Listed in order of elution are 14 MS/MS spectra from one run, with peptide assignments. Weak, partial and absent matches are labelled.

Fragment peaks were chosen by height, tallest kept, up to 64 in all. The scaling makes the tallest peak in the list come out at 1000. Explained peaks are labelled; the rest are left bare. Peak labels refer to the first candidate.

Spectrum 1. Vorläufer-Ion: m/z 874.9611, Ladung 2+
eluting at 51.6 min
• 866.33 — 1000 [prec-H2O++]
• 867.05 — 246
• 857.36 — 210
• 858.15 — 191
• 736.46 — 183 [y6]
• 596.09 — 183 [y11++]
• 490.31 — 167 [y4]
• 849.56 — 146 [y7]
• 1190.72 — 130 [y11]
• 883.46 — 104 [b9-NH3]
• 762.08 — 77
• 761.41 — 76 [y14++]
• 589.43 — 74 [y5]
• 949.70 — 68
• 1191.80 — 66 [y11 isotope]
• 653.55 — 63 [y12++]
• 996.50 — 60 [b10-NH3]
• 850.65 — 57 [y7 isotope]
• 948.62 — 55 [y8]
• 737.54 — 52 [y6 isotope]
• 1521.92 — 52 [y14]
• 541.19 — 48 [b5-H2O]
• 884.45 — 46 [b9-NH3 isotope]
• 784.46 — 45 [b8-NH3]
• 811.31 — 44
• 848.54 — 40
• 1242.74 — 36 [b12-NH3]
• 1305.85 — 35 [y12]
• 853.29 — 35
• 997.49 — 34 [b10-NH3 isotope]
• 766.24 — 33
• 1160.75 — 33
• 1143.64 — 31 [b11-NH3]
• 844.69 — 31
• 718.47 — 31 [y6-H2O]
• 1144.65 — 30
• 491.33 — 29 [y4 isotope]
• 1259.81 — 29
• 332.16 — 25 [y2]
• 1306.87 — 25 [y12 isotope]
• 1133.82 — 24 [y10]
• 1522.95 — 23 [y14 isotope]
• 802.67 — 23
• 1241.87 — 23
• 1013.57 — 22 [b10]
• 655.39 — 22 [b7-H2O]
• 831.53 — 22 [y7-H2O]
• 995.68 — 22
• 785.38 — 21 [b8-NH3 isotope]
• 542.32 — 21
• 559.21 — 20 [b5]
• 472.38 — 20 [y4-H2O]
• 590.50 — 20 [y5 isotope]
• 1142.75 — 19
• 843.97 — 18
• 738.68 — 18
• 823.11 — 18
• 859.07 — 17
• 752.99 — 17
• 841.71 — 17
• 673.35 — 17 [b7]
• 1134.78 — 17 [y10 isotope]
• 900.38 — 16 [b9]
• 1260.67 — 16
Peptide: QVSEDGGQVLFVGTK[+57.0215]K 65%; QVSEDGGQVLFVGTKK[+57.0215] 5%

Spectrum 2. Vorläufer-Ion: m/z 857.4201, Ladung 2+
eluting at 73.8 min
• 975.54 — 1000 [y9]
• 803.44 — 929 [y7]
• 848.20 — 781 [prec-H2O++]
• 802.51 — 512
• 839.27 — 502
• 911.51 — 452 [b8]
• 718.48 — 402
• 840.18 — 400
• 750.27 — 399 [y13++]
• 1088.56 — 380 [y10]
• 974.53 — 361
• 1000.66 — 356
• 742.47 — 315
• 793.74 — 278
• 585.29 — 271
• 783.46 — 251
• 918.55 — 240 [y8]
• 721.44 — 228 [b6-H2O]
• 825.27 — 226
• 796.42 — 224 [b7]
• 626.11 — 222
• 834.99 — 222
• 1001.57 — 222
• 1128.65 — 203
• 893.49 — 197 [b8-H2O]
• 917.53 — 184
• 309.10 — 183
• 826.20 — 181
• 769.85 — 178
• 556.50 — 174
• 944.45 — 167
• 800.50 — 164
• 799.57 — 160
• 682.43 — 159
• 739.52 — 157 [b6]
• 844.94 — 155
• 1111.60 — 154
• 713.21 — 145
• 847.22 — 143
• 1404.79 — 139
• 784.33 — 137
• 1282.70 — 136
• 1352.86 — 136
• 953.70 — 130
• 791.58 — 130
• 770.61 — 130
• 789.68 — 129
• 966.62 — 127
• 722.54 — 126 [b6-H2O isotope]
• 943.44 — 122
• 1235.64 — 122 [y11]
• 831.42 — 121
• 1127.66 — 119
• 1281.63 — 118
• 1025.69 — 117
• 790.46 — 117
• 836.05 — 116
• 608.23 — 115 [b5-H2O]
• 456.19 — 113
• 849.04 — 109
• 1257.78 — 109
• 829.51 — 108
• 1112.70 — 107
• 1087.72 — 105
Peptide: ITYTM[+15.9949]IGDPSQ[+0.9840]TITR 90%

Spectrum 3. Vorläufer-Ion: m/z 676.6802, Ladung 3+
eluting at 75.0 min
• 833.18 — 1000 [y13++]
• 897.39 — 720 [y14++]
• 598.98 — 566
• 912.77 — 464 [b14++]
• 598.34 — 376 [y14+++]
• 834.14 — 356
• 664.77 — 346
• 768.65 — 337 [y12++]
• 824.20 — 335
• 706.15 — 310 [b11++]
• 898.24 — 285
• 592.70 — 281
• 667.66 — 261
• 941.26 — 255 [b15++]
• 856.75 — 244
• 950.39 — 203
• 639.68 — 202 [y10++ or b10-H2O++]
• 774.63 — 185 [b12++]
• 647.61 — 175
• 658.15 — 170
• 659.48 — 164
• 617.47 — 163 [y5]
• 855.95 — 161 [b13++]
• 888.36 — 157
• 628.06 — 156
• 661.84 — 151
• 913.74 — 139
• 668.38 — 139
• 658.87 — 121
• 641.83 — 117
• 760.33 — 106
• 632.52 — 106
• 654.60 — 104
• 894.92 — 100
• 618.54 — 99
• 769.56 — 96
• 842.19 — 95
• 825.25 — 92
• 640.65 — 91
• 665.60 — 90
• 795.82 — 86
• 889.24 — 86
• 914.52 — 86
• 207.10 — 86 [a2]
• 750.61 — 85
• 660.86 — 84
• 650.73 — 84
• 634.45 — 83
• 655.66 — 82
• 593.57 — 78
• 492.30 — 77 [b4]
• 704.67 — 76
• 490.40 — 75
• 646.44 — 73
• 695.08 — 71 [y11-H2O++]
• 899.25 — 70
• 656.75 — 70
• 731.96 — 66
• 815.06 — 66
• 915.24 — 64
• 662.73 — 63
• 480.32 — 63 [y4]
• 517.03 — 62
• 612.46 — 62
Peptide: SFKEEEIYRIDHYLGK as its M+1 isotope 99%

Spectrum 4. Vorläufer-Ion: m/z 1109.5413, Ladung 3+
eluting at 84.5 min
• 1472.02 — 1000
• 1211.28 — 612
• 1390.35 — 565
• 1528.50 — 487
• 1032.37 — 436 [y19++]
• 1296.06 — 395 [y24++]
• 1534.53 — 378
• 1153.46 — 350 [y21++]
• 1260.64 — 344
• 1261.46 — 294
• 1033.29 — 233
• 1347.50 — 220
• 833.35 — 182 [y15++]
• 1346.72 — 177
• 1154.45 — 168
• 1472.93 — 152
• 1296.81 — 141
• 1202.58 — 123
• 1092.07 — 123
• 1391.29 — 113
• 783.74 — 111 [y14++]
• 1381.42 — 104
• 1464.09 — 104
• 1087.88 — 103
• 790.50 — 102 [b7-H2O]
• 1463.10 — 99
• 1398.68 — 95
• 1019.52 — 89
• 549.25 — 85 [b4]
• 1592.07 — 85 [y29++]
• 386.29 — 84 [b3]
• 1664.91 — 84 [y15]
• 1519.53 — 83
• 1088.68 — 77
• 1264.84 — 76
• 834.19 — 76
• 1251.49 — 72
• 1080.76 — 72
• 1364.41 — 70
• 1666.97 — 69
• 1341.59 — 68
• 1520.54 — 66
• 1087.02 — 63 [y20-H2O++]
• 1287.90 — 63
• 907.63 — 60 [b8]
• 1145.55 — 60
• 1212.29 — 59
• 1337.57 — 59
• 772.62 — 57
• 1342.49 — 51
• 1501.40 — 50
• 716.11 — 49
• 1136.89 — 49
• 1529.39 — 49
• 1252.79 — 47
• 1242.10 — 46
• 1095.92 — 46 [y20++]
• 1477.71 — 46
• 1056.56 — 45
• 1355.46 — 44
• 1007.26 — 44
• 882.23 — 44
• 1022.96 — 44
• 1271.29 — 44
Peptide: [+57.0215]-SQIYSTAVDNQPSVDVHVLQGERPMAADNK 35%

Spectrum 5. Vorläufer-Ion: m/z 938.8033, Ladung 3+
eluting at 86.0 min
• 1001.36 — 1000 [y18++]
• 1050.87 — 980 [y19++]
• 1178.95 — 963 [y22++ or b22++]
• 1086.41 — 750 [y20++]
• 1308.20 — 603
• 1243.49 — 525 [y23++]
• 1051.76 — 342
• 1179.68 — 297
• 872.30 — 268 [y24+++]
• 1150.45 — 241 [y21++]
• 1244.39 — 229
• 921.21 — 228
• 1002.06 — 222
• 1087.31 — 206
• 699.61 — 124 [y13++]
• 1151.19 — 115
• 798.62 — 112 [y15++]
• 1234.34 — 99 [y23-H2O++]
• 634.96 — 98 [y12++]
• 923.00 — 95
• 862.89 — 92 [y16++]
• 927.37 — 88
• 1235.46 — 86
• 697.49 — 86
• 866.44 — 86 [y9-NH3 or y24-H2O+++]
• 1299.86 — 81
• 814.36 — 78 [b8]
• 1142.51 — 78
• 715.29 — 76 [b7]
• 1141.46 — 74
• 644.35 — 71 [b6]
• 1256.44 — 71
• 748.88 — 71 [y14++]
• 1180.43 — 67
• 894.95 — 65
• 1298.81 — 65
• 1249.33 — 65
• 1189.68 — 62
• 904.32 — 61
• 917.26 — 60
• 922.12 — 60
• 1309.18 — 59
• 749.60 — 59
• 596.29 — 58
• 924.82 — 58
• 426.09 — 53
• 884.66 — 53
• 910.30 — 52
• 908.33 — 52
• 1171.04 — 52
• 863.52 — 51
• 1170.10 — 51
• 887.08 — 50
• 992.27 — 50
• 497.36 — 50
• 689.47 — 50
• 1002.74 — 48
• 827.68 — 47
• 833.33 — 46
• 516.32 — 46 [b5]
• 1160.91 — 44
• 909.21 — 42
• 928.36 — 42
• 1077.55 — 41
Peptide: SLEEGQAVEFEVVEGD[+57.0215]RGPQAANVVK 20%; SLEEGQAVEFEVVEGDRGPQAANVVK[+57.0215] 10%

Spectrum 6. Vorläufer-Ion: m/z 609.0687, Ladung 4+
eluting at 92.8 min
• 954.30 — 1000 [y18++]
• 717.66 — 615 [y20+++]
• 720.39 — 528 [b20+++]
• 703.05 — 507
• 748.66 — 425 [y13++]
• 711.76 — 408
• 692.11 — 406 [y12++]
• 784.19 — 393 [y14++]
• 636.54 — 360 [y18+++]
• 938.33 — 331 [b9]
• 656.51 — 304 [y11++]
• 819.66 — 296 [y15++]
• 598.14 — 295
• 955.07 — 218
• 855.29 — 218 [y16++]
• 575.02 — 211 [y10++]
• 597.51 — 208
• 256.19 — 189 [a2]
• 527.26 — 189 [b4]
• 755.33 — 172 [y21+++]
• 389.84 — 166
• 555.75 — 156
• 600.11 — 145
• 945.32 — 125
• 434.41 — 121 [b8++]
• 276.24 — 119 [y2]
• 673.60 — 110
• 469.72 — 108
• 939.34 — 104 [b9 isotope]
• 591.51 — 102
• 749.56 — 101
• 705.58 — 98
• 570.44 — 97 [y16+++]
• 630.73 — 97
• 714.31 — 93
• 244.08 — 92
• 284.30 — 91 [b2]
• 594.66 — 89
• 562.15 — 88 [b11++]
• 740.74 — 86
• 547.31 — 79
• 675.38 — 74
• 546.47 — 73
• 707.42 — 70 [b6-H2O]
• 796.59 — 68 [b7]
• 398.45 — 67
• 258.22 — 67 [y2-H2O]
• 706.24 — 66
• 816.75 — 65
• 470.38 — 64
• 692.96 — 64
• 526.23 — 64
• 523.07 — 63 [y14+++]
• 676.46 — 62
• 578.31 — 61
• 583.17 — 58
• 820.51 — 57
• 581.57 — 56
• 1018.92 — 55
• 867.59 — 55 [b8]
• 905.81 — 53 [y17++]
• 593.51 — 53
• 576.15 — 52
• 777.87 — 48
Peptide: [+57.0215]-IINEPTAAALAYGLDKTDKDEK 60%; IINE[+57.0215]PTAAALAYGLDKTDKDEK 10%

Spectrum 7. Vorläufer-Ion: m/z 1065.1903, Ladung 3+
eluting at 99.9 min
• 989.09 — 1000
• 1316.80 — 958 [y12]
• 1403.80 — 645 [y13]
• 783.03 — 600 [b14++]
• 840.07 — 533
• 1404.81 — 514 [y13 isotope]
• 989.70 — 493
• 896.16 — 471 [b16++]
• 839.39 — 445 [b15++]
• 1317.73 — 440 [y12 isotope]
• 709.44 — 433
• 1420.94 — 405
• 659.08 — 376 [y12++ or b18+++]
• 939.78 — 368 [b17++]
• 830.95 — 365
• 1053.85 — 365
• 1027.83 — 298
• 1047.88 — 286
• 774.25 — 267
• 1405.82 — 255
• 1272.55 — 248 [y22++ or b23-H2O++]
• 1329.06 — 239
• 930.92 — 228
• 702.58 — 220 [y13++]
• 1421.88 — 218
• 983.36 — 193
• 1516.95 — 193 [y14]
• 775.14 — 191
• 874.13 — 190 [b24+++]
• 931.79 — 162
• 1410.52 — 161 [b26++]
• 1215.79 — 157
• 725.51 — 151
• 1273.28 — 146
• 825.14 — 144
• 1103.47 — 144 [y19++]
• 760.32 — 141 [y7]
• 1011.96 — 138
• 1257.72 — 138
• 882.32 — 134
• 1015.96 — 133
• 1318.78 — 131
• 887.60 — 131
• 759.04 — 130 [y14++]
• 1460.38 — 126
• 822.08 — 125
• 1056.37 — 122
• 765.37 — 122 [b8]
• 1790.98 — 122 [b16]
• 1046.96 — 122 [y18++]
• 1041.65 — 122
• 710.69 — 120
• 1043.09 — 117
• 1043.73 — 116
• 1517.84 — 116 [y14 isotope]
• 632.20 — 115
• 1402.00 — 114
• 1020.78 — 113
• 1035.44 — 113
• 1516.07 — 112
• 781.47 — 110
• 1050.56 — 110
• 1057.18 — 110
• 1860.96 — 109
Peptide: NNGGGHLN[+0.9840]HSLFWELLSPNSEEKGTVVEK 40%; NN[+0.9840]GGGHLNHSLFWELLSPNSEEKGTVVEK 35%

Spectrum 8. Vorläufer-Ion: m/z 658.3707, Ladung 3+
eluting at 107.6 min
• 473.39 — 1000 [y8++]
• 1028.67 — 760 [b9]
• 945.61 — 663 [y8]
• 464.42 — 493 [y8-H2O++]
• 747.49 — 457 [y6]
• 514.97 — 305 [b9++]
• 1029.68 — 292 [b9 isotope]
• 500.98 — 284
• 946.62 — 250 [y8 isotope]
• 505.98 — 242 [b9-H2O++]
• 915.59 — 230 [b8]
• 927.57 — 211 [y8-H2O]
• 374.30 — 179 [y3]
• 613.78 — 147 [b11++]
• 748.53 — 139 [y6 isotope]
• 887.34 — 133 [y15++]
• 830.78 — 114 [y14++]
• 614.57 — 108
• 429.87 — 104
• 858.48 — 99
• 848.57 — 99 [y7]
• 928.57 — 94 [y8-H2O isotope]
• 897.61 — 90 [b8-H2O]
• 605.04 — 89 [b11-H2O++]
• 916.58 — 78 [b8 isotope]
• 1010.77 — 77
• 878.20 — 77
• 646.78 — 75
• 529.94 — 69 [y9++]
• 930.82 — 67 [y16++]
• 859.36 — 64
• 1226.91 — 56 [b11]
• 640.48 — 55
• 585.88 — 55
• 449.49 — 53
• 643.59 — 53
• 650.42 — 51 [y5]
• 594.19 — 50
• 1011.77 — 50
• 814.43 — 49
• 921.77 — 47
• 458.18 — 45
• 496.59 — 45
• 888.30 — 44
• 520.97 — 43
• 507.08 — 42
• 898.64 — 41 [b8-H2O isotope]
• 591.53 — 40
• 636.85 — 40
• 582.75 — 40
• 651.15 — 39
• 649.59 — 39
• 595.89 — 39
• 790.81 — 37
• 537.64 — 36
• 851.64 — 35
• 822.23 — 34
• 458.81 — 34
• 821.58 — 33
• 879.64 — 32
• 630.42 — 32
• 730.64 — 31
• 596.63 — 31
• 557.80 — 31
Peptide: ISLSIK[+57.0215]DTLPTPFENIK 35%; [+57.0215]-ISLSIKDTLPTPFENIK 20%; ISLSIKD[+57.0215]TLPTPFENIK 15%

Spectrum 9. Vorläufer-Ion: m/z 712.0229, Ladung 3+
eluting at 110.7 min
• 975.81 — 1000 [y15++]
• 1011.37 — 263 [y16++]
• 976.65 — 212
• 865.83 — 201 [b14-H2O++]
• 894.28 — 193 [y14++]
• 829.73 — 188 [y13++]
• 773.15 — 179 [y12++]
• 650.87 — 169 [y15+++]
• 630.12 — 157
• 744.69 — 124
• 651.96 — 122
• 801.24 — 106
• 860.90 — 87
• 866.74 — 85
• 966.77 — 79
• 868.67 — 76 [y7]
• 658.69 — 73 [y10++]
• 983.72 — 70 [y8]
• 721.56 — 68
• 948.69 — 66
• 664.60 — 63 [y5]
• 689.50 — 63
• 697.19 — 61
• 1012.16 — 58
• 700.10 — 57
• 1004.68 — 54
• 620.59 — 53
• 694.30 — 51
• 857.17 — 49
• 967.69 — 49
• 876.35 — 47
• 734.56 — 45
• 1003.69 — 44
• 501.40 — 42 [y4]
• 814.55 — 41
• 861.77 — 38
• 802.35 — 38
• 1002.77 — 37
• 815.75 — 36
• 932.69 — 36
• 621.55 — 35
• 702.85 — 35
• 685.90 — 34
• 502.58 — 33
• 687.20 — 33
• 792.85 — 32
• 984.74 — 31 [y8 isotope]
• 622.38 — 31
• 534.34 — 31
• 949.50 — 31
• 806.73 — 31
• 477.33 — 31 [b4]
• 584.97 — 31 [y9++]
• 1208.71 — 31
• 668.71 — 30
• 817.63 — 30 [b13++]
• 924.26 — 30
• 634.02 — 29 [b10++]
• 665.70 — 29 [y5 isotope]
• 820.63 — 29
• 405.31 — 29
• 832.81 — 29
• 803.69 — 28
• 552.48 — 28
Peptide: LAYEINDFK[+57.0215]DGFYNIVR 60%; LAYEINDFKD[+57.0215]GFYNIVR 5%

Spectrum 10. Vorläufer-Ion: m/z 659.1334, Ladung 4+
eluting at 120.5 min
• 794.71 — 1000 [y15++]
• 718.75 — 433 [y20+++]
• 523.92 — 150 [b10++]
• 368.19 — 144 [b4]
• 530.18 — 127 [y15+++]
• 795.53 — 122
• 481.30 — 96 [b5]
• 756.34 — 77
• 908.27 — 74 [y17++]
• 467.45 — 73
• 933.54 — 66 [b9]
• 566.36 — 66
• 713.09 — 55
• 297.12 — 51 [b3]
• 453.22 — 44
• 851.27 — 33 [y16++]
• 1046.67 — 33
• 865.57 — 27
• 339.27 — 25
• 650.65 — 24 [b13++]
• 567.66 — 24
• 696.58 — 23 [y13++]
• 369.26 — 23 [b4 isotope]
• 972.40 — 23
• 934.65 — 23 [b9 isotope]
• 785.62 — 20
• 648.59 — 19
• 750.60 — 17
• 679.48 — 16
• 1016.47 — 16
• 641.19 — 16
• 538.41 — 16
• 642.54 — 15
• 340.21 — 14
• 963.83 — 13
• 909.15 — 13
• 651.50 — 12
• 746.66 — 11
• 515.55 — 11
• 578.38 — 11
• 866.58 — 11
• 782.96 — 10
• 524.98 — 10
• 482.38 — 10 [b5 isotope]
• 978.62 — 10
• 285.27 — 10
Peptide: [+26.0157]-VGNALPLQNIPVGTVVHNIELKPGK 40%

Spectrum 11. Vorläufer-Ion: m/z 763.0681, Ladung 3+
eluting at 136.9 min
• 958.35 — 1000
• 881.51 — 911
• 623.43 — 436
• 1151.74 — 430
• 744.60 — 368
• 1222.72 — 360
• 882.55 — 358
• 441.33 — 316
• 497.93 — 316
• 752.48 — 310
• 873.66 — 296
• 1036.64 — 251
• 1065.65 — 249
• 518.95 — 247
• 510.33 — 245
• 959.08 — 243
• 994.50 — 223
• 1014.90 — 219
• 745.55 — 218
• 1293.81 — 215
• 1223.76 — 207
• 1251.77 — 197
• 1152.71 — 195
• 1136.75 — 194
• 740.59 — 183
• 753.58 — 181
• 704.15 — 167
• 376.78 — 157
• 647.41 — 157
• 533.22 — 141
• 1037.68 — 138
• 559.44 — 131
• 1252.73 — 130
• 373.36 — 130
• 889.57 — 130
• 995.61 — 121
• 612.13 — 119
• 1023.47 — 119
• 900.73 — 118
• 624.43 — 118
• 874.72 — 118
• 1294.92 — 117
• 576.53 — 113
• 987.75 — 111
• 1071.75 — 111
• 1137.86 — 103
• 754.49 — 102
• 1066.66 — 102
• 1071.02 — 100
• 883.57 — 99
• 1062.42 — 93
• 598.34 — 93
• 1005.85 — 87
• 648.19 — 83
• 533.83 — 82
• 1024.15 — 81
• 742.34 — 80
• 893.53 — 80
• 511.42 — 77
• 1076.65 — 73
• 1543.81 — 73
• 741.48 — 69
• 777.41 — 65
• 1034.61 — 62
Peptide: unknown

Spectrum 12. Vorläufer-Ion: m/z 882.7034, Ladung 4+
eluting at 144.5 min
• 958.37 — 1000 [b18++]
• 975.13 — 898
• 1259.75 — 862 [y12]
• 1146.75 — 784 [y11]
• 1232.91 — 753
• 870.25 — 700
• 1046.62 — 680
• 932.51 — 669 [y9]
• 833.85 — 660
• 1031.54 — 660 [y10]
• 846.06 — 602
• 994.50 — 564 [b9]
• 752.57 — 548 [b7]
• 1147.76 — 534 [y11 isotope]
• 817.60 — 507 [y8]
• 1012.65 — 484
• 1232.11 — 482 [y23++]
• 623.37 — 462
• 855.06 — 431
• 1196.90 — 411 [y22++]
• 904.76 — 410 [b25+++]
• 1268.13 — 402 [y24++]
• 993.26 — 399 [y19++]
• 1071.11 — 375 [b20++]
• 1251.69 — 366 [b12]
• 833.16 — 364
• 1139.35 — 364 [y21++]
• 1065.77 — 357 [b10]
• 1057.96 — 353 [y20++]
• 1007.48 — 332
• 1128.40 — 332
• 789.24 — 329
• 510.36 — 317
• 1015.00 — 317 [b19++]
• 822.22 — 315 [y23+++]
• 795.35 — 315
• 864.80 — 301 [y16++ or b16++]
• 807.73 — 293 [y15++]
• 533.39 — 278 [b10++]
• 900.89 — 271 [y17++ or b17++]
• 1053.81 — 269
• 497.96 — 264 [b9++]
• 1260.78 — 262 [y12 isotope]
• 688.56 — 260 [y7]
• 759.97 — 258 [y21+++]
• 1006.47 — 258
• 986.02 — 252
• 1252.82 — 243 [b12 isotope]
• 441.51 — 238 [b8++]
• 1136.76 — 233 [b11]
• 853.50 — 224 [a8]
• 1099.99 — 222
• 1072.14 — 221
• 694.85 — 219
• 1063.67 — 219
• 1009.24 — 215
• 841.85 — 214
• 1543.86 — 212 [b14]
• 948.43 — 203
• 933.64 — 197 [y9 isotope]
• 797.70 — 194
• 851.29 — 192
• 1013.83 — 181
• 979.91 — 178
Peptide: M[+15.9949]IAPVLE[-18.0106]ELAADYEGKADILKLDVDENPSTAAK 50%; M[+15.9949]IAPVLEE[-18.0106]LAADYEGKADILKLDVDENPSTAAK 25%

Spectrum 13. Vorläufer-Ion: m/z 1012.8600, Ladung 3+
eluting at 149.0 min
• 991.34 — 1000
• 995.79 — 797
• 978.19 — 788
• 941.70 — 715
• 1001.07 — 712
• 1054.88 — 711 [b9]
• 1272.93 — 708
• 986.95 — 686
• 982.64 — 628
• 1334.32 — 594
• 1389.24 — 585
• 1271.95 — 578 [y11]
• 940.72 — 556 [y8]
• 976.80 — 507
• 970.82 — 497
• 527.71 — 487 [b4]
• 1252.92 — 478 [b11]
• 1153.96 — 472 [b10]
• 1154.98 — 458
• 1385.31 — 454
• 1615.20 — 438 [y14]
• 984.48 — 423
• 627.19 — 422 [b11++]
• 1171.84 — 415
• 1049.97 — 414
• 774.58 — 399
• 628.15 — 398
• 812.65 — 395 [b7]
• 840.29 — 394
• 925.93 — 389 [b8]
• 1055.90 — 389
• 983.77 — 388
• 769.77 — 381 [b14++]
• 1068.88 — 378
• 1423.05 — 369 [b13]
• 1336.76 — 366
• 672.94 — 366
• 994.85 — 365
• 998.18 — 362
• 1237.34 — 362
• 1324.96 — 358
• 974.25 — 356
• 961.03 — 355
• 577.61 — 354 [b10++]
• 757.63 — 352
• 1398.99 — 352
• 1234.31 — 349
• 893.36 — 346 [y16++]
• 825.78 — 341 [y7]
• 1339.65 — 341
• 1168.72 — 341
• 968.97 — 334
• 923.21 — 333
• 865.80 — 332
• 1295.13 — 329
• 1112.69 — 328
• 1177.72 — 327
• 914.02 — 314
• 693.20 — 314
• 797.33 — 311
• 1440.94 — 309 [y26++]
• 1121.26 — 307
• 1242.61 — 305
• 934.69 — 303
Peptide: RIQEVEGLEVVAVN[+0.9840]DLTDDDMLAHLLK 50%; RIQEVEGLEVVAVNDLTDDDMLAHLLK as its M+1 isotope 20%; RIQ[+0.9840]EVEGLEVVAVNDLTDDDMLAHLLK 5%

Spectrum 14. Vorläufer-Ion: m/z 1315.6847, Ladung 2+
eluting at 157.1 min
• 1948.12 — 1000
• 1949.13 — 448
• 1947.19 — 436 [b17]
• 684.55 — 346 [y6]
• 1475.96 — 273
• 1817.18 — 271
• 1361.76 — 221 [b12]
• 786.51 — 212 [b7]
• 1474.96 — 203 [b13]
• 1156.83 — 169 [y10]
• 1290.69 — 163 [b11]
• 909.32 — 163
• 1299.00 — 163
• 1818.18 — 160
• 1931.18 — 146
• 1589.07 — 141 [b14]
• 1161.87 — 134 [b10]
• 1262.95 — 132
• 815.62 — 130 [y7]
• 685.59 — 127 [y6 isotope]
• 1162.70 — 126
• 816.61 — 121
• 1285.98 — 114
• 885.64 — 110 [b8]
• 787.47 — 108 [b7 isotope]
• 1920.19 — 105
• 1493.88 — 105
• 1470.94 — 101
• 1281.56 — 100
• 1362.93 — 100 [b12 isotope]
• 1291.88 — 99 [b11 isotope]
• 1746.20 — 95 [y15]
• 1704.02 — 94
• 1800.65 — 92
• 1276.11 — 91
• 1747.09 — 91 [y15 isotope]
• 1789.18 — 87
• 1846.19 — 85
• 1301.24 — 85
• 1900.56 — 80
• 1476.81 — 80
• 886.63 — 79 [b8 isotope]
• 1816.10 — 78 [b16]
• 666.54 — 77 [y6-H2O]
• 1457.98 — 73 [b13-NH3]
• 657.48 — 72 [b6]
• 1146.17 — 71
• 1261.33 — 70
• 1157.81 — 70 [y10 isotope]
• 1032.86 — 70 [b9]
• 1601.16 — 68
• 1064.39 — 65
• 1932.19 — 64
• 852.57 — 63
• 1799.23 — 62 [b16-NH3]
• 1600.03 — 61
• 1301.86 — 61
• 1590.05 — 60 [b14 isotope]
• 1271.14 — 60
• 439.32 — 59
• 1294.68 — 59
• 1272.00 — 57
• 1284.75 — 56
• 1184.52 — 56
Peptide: SGRD[+57.0215]ALEVFEEAINNIMPVLEVK 20%; [+57.0215]-SGRDALEVFEEAINNIMPVLEVK 20%

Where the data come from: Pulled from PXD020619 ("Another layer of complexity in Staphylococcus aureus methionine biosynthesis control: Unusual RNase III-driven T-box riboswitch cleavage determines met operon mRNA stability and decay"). Source organism: Staphylococcus aureus subsp. aureus str. Newman. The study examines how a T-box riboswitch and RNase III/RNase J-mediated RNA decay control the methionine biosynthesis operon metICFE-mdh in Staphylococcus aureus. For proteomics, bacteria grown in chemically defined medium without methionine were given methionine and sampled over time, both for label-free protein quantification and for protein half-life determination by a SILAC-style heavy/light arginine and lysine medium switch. Glass-bead lysis, TCEP reduction, iodoacetamide alkylation, tryptic in-solution digest, C18 ZipTip desalting; nanoLC (20 cm C18, 180 min acetonitrile gradient) on Orbitrap Elite/Velos Pro, full scan at 60,000 resolution, top-20 CID MS/MS in ion trap. For digestion, trypsin was used. Ions fragmented via CID. The fragment scans are low resolution (about ±0.5 m/z).